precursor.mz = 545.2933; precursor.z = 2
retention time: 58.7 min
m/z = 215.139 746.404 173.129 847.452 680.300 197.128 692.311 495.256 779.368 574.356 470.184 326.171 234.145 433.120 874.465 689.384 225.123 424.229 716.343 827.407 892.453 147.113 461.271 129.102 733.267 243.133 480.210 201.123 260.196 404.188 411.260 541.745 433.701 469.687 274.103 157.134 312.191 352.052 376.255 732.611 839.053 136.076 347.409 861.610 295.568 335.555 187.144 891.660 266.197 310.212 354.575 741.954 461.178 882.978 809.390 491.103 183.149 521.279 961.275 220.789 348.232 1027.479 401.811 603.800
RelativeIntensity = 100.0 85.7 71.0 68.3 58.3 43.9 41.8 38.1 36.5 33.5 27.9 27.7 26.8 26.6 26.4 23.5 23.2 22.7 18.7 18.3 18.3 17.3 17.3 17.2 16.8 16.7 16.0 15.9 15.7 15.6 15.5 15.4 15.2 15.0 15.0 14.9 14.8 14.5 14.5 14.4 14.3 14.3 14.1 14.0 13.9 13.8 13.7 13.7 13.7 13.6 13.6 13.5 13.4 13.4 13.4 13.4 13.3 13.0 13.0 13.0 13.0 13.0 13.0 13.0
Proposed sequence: ELTGDINLSK (confident, 99%)
Modifications: none | Elemental formula: C46H80N12O18 | Mass error: +0.6 ppm | Backbone bonds with an ion: 7 of 9 | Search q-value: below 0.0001 | Source protein: Uncharacterized protein (CHLRE_17g744147v5, A0A2K3CS00) | Species: Chlamydomonas reinhardtii
Marked peaks:
147.113 → y1
234.145 → y2
461.271 → y4
574.356 → y5
689.384 → y6
746.404 → y7
847.452 → y8
424.229 → y8^2+
243.133 → b2
129.102 → y1-18
225.123 → b2-18
326.171 → b3-18
215.139 → a2
274.103 → int. TGD

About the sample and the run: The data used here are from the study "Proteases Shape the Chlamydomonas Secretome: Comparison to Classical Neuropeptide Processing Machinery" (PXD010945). In terms of species, the sample is from Chlamydomonas reinhardtii. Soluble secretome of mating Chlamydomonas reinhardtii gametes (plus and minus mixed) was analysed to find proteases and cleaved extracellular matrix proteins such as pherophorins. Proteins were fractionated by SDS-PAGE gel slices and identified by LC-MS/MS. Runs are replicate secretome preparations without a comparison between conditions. Sample details: material: soluble secretome of mating gametes; extract: SDS-PAGE gel slice, tryptic digest. The peptides result from digestion with trypsin. The mass spectrometer was Orbitrap Fusion.